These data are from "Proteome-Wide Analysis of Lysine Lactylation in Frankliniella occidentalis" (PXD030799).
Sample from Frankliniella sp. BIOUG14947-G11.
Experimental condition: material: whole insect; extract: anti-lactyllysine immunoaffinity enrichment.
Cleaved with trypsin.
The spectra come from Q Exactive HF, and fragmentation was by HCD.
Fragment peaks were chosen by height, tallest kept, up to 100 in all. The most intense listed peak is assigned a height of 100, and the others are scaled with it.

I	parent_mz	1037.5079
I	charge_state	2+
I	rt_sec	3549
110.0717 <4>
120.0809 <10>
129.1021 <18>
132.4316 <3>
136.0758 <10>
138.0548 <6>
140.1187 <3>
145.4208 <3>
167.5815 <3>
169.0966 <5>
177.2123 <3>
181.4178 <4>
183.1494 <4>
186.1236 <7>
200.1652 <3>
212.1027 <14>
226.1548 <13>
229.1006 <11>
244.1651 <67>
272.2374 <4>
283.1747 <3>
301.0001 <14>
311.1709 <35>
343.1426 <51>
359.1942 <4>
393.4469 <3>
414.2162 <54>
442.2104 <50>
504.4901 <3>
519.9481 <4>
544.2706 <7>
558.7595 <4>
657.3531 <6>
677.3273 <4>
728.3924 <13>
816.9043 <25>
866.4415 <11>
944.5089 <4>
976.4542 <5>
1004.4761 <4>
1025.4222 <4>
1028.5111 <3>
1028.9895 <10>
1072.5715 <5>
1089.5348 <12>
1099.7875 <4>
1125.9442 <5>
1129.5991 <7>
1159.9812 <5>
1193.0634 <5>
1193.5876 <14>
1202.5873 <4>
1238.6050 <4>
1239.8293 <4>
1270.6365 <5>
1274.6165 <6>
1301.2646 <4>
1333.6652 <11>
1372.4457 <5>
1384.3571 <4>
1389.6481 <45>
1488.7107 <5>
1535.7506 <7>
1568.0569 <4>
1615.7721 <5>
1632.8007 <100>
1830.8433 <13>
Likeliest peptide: MPNVPAM[+15.9949]NFQK[+72.0211]ALNADPK (weak, 60%); other (weak, 40%)
Observed mass: 2073.001 Da
Annotated peaks: y14 (1632.8007), y2 (244.1651), a4 (414.2162), b3 (343.1426), b4 (442.2104), internal PNV (311.1709), y14^2 (816.9043), y1-18 (129.1021), internal PN (212.1027), y7 (728.3924), y2-18 (226.1548), b16 (1830.8433), y15^2 (866.4415), b2 (229.1006), p-17^2 (1028.9895), Imm-F (120.0809), y13 (1535.7506), y5 (544.2706), y6 (657.3531), internal PA (169.0966), y14-17 (1615.7721), y3 (359.1942)